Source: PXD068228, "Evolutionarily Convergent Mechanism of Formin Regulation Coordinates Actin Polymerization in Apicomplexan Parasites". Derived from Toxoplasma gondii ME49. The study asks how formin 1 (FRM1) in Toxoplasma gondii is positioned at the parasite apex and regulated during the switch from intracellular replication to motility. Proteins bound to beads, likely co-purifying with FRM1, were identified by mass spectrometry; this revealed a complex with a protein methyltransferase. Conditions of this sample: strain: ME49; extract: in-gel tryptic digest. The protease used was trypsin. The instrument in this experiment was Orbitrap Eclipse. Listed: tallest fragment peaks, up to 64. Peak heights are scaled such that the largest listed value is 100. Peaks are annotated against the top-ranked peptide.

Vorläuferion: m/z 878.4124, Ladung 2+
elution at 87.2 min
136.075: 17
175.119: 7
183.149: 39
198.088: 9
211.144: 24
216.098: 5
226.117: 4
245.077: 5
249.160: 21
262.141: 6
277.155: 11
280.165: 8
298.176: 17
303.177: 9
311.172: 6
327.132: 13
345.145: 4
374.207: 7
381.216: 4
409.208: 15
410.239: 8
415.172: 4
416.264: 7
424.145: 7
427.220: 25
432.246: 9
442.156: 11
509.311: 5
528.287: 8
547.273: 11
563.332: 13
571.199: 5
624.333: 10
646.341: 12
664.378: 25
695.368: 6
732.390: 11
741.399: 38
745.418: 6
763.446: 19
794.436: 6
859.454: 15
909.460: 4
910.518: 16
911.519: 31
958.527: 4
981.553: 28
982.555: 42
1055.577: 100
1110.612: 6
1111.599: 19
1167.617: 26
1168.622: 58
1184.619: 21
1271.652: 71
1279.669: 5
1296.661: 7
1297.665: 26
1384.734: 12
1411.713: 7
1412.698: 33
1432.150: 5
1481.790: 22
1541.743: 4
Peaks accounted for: 175.119 y1 +R, 303.177 y2 +Q, 416.264 y3 +L, 563.332 y4 +F, 664.378 y5 +T, 763.446 y6 +V, 910.518 y7 +F, 981.553 y8 +A, 1110.612 y9 +E, 1167.617 y10 +G, 1296.661 y11 +E, 216.098 b3 +GGT, 345.145 b4 +E, 198.088 b3-18, 327.132 b4-18, 442.156 b5-18, 571.199 b6-18
Proposed peptide: GGTEDEGEAFVTFLQR
Reliability: very strong, 99%
Matched intensity: 20%
Order not shown by the fragments: G1-T3